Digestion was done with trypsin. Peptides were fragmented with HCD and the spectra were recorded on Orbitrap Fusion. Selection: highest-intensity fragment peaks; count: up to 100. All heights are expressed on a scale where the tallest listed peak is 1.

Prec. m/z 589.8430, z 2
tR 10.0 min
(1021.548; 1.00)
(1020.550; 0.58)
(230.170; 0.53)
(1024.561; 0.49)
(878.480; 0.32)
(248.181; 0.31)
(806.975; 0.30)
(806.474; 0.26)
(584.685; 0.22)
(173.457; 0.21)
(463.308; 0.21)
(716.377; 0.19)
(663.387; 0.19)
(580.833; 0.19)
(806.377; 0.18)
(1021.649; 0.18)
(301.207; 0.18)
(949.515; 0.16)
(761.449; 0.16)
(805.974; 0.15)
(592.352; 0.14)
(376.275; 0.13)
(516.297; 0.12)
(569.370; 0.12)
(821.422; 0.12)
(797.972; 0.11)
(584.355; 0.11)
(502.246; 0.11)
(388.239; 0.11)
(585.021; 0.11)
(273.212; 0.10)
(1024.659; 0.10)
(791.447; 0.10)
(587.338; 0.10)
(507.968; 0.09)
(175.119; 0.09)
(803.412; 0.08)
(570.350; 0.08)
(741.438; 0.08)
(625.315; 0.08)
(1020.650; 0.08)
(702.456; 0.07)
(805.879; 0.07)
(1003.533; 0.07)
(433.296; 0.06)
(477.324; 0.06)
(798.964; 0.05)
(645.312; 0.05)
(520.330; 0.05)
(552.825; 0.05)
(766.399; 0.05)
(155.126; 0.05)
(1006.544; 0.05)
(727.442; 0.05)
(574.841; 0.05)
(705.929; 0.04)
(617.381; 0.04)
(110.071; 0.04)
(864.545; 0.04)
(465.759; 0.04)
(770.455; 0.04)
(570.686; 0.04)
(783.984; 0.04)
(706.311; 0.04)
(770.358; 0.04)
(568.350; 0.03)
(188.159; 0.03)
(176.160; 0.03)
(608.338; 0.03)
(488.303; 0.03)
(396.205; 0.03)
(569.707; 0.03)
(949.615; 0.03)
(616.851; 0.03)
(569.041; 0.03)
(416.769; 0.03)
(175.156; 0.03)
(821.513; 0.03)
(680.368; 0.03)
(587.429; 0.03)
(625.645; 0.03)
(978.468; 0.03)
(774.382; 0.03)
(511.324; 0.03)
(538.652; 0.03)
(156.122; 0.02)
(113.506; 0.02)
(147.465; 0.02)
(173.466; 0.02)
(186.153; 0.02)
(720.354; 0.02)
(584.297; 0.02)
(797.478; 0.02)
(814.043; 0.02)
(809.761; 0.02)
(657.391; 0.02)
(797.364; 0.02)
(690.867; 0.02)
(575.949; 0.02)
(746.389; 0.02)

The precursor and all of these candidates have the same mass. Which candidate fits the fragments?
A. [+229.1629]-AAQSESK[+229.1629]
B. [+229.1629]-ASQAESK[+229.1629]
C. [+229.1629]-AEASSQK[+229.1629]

Answer: B ([+229.1629]-ASQAESK[+229.1629]). Matches (b and y ions) = 8 for A, 12 for B and 4 for C.

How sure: 99%
Fragment assignments: y1 376.275 | y2 463.308 | y3 592.352 | y4 663.387 | y5 791.447 | y6 878.480 | b1 301.207 | b2 388.239 | b3 516.297 | b4 587.338 | b5 716.377 | b6 803.412 | a1 273.212 | a3 488.303 | prec-H2O^2 580.833 | whole tag 230.170